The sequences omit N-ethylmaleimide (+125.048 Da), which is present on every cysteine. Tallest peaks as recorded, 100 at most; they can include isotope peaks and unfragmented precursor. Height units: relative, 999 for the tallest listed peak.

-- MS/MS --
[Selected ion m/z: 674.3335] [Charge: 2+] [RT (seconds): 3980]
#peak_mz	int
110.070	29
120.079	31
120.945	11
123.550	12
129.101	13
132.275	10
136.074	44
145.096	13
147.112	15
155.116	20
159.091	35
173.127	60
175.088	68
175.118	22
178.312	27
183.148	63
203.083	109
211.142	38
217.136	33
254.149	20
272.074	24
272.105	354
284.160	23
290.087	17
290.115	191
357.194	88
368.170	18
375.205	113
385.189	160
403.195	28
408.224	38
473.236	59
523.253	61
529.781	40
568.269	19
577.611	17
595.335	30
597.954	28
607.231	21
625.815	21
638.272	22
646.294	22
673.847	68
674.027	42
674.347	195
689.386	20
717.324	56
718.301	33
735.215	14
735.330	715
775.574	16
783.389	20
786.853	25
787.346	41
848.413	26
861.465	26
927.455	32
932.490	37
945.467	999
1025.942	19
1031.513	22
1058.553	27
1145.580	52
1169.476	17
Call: MASIPIPN[+0.9840]DFNK
Confidence: high
Competing matches: nothing close
Theoretical neutral mass: 1346.6540 Da; Precursor error: -1.2 ppm; Intensity explained: 74%; Bond coverage: 9 of 11
Explained peaks:
m/z 120.079: Imm-F
m/z 129.101: y1-H2O
m/z 147.112: y1
m/z 175.088: a2
m/z 183.148: internal-IP-CO
m/z 203.083: b2
m/z 211.142: internal-IP
m/z 272.105: b3-H2O
m/z 290.115: b3
m/z 368.170: y6^2
m/z 375.205: a4
m/z 385.189: b4-H2O
m/z 403.195: b4
m/z 408.224: y3
m/z 473.236: y8^2
m/z 523.253: y4
m/z 529.781: y9^2
m/z 595.335: b6-H2O
m/z 638.272: y5
m/z 717.324: y6-H2O
m/z 718.301: y6-NH3
m/z 735.330: y6
m/z 848.413: y7
m/z 927.455: y8-H2O
m/z 945.467: y8
m/z 1058.553: y9
m/z 1145.580: y10

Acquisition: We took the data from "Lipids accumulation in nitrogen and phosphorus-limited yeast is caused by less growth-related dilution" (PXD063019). The study's record names Yarrowia lipolytica and Rhodotorula toruloides. The sample: strain: IFO0880; material: cells; method: label-free data-dependent acquisition, Orbitrap Fusion Lumos. Digestion was done with trypsin. The spectra were recorded with HCD fragmentation.